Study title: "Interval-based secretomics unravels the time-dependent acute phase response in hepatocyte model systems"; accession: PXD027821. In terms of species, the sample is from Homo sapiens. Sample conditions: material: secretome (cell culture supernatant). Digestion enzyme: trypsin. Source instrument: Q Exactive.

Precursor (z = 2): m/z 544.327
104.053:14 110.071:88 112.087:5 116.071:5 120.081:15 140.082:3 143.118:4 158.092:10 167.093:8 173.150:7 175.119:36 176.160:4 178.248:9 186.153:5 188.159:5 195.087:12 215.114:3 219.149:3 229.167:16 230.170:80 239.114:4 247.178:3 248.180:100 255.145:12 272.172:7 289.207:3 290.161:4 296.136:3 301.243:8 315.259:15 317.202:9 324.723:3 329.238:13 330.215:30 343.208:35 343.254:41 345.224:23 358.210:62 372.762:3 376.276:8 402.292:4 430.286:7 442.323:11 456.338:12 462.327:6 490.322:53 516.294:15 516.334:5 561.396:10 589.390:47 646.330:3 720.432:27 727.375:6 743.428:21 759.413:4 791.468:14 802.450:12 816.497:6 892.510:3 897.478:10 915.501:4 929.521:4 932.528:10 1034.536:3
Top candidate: [TMT6plex]-VLWDLGR 0.90
PTMs: a TMT 6/10/11-plex tag on the N-terminus | Molecular formula: C48[13C]4H83N12[15N]O12 | Explained intensity: 21% | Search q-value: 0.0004 | Taxon: Homo sapiens | Observed mass: 1086.639 Da | Stretches of unproven order: W3-D4, L5-G6
Assignments: 112.087 = R-NH3 immonium; 158.092 = y1-NH3; 175.119 = y1; 215.114 = y2-NH3; 230.170 = intact tag; 301.243 = a1; 329.238 = b1; 345.224 = y3; 442.323 = b2; 646.330 = y5; 743.428 = b4; 759.413 = y6